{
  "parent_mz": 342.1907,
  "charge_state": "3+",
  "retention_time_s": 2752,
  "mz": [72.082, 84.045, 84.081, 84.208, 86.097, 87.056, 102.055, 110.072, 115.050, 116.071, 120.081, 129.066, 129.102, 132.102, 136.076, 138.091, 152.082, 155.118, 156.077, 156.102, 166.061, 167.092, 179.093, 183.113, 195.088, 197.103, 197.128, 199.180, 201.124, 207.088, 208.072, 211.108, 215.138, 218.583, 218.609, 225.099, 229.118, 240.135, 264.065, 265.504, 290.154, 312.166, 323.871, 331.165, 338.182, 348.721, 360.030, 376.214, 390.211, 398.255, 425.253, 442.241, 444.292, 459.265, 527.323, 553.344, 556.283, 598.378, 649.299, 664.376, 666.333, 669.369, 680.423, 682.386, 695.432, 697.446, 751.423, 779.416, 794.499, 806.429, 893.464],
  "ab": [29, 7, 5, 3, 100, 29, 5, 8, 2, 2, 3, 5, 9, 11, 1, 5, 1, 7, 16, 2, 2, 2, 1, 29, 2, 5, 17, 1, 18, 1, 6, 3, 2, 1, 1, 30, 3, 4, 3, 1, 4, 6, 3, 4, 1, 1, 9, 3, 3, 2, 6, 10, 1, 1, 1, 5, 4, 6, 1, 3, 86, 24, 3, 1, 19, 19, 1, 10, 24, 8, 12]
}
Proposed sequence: SHIRGDINI (prob. 0.99)
Mods: none
Molecular formula: C43H73N15O14
Matched intensity: 50%
Bonds covered: 5 of 8
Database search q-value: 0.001
From protein: DNA replication licensing factor MCM3 (MCM3, P25205)
Measured neutral mass: 1023.550 Da
Interpreted peaks: 86.097 [imm L/I] | 666.333 [b6] | 225.099 [b2] | 87.056 [imm N] | 669.369 [y6-H2O] | 893.464 [b8] | 132.102 [y1] | 779.416 [b7] | 442.241 [int(IRGD)] | 110.072 [imm H] | 197.103 [a2] | 390.211 [b7^2+] | 229.118 [y2-NH3] | 338.182 [b3] | 751.423 [a7] | 207.088 [b2-H2O]

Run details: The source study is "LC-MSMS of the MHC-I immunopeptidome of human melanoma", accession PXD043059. The sample was sourced from Homo sapiens. Sample conditions: extract: MHC class I immunoprecipitated peptides. No protease digestion was performed before the peptides were measured. Spectrometer: orbitrap.